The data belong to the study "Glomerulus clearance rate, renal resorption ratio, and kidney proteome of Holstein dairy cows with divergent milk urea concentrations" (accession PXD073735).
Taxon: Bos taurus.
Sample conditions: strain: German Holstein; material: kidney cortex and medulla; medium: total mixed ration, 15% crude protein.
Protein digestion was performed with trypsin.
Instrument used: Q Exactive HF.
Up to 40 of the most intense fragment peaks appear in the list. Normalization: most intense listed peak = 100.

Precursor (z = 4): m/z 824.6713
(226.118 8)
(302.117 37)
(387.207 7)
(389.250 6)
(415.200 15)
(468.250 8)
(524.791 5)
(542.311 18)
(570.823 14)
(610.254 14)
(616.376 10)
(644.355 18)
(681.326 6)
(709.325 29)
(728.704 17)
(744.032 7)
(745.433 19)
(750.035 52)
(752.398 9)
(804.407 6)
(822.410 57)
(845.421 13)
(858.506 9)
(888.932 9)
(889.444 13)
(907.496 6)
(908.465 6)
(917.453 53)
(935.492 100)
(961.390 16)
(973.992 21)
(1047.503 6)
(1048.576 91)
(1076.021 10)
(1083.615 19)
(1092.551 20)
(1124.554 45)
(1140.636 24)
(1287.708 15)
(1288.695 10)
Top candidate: TGGGEHAVLLLPGM[+15.9949]LGSGETDFGPQIENLNKK
Assignment confidence: 99%
Modified residues: oxidation on M14
Molecular formula: C143H231N39O48S
Monoisotopic mass: 3294.6554 Da
Cleavages seen: 18 of 31
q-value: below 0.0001
Taxon: Bos taurus
Peak labels: internal-PQ (226.118); internal-PGM[+15.9949] (302.117); y3 (389.250); internal-LPGM[+15.9949] (415.200); b10++ (468.250); b11++ (524.791); y9++ (542.311); y10++ (570.823); b7 (610.254); y5 (616.376); y11++ (644.355); a8 (681.326); b8 (709.325); y21+++ (750.035); y13++ (752.398); b9 (822.410); y15++ (845.421); y7 (858.506); y16++ (888.932); a10 (907.496); y17++ (917.453); b10 (935.492); y18++ (973.992); y19++ (1047.503); b11 (1048.576); y20++ (1076.021); y9 (1083.615); y21-CH4SO++ (1092.551); y21++ (1124.554); y10 (1140.636); y11 (1287.708)